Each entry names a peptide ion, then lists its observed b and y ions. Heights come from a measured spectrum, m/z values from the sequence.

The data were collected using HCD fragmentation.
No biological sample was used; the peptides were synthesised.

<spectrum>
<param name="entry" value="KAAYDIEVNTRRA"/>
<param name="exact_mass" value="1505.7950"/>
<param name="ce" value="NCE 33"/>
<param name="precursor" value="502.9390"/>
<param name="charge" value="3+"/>
<mass>200.1394 358.7117 423.2330 479.7751 537.2885 549.2667 618.8202 654.3387 689.8573</mass>
<intensity>2 9 1 27 9 2 26 76 100</intensity>
<ion>"b2" "y6^2+" "y7^2+" "y8^2+" "y9^2+" "b5" "y10^2+" "y11^2+" "y12^2+"</ion>
</spectrum>

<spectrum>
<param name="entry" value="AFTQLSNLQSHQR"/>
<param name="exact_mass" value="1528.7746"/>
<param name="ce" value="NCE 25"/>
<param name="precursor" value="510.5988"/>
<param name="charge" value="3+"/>
<mass>175.1190 219.1128 303.1775 320.1605 384.7092 440.2365 441.7307 485.2467 527.2685 541.7887 605.8180 648.3351 655.3270 656.3419 729.8760 768.4111 882.4540 969.4861 1082.5702</mass>
<intensity>2 17 2 5 2 3 3 27 10 47 25 4 6 100 5 2 2 6 4</intensity>
<ion>"y1" "b2" "y2" "b3" "y6^2+" "y3" "y7^2+" "y8^2+" "y4" "y9^2+" "y10^2+" "b6" "y5" "y11^2+" "y12^2+" "y6" "y7" "y8" "y9"</ion>
</spectrum>

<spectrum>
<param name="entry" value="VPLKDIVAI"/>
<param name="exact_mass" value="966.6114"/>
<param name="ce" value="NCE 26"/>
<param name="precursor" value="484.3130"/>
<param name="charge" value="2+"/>
<mass>132.1019 197.1284 203.1390 302.2074 310.2125 333.7129 383.2471 418.7657 434.7787 438.3075 553.3344 658.4134 666.4185 765.4869 771.4974 836.5240 868.5502</mass>
<intensity>40 8 57 2 1 3 6 15 100 2 3 5 25 49 13 41 14</intensity>
<ion>"y1" "b2" "y2" "y3" "b3" "b6^2+" "b7^2+" "b8^2+" "y8^2+" "b4" "b5" "y6" "b6" "b7" "y7" "b8" "y8"</ion>
</spectrum>

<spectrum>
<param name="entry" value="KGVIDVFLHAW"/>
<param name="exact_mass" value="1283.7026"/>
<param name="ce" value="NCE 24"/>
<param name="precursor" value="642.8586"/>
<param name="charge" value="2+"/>
<mass>186.1237 205.0972 276.1343 285.1921 398.2762 413.1932 505.2951 513.3031 526.2772 540.8137 612.3715 673.3456 759.4399 772.4141 872.5240 887.4410 1000.5251 1009.5829 1099.5935 1156.6150</mass>
<intensity>1 5 16 4 7 13 71 6 3 100 5 5 3 5 16 6 4 10 2 8</intensity>
<ion>"b2" "y1" "y2" "b3" "b4" "y3" "b9^2+" "b5" "y4" "b10^2+" "b6" "y5" "b7" "y6" "b8" "y7" "y8" "b9" "y9" "y10"</ion>
</spectrum>

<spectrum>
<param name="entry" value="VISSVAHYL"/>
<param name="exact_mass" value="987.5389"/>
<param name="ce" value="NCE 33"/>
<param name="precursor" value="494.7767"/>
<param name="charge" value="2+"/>
<mass>132.1019 213.1598 295.1652 345.1845 432.2242 503.2613 602.3297 689.3617 776.3937 857.4516 889.4778</mass>
<intensity>20 49 9 8 63 25 9 13 100 3 11</intensity>
<ion>"y1" "b2" "y2" "y6^2+" "y3" "y4" "y5" "y6" "y7" "b8" "y8"</ion>
</spectrum>

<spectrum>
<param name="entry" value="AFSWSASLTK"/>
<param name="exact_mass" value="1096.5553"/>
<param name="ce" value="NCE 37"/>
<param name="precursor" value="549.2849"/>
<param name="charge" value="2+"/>
<mass>147.1128 219.1128 248.1605 306.1448 361.2445 396.7162 448.2766 519.3137 606.3457 792.4250 879.4570 1026.5255</mass>
<intensity>18 59 43 13 20 2 31 29 100 38 93 2</intensity>
<ion>"y1" "b2" "y2" "b3" "y3" "y7^2+" "y4" "y5" "y6" "y7" "y8" "y9"</ion>
</spectrum>